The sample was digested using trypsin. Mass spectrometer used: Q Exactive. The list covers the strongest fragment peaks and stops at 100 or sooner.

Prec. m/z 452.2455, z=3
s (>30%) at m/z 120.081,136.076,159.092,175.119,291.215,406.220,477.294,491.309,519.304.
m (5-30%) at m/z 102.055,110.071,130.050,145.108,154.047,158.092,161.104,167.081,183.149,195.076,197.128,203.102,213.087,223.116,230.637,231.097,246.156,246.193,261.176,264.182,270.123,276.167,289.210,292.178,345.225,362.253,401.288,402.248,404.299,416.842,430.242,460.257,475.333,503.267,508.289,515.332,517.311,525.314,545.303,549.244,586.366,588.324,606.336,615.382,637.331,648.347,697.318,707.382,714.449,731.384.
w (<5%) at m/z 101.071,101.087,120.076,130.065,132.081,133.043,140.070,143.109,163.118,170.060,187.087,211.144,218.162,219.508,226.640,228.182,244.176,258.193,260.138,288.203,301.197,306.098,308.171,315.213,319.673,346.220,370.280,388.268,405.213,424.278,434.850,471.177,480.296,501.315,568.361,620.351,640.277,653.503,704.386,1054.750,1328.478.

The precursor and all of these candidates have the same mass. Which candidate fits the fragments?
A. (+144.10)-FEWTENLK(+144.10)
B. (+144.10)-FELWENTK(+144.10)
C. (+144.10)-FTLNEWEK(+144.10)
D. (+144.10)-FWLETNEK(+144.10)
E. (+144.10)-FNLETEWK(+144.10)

(+144.10)-FNLETEWK(+144.10), listed as E.

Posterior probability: 99%
Peak labels: 102.06 = E immonium; 120.08 = F immonium; 145.11 = whole tag; 159.09 = W immonium; 203.10 = internal-ET-CO; 213.09 = internal-ET-H2O; 230.64 = y2-NH3++; 231.10 = internal-ET; 264.18 = a1; 291.22 = y1; 292.18 = b1; 406.22 = b2; 477.29 = y2; 491.31 = a3; 519.30 = b3; 588.32 = y3-H2O; 606.34 = y3; 620.35 = a4; 648.35 = b4; 707.38 = y4; 731.38 = b5-H2O